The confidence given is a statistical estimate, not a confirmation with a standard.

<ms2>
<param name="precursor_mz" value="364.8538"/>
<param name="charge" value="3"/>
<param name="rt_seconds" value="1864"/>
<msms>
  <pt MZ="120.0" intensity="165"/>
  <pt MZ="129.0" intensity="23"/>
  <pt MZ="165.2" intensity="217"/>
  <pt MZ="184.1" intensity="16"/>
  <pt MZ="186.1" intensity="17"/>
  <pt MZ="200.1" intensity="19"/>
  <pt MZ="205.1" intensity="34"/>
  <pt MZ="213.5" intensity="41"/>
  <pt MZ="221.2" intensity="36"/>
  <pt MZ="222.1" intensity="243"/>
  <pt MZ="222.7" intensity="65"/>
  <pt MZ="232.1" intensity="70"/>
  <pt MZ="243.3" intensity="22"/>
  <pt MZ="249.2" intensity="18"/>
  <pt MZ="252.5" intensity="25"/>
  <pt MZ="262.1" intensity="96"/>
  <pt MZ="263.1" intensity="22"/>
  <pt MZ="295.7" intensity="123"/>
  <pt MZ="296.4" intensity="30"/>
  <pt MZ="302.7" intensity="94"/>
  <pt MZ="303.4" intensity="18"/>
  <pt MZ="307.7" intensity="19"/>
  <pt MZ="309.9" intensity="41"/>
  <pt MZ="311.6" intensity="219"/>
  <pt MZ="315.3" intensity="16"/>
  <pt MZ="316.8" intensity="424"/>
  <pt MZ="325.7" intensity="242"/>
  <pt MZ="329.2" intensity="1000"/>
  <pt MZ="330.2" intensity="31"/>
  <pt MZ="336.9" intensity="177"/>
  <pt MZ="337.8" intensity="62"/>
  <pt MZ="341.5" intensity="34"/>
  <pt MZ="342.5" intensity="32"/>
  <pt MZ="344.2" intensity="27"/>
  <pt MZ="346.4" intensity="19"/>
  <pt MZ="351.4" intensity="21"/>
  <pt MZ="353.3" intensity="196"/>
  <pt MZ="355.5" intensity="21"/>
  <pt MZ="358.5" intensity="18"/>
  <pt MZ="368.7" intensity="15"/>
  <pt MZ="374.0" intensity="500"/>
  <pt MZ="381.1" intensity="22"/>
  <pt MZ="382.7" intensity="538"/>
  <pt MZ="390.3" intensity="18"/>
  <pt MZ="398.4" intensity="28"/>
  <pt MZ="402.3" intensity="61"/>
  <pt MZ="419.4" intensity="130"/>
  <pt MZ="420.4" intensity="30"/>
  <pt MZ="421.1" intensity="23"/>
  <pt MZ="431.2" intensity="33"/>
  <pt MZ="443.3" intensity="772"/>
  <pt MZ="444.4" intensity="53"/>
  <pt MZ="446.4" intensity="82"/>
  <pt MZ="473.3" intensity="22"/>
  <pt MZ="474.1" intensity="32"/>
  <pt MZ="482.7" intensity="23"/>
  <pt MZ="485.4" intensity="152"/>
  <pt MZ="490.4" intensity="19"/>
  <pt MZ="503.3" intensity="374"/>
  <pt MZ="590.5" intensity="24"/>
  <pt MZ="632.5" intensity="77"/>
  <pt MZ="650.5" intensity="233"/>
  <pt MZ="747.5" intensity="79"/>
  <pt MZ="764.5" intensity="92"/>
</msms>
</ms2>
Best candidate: KGSETFNPGR - secure
Mods: none
Chemical formula: C46H73N15O16
Monoisotopic mass: 1091.5360 Da
Share of listed intensity explained: 71%
Bond coverage: 5 of 9
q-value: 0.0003
Species: Rhizobium leguminosarum
Precursor neutral mass: 1091.540 Da
Peak identities:
120.0 imm F
165.2 y3^2+
222.1 y4^2+
232.1 y2
295.7 y5^2+
316.8 b6-H2O^2+
325.7 b6^2+
329.2 y3
374.0 b7-H2O^2+
382.7 b7^2+
402.3 b4
443.3 y4
444.4 y4 13C
485.4 b5-H2O
503.3 b5
590.5 y5
650.5 b6
764.5 b7

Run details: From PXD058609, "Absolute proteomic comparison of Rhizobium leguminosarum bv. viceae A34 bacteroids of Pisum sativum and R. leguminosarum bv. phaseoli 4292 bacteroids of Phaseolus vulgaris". Recorded for this sample: material: root nodule bacteroids. Digestion of the proteins employed trypsin. The instrument in this experiment was LTQ Orbitrap; ions were fragmented by CID. Fragment masses are of low resolution, good to about 0.5 m/z.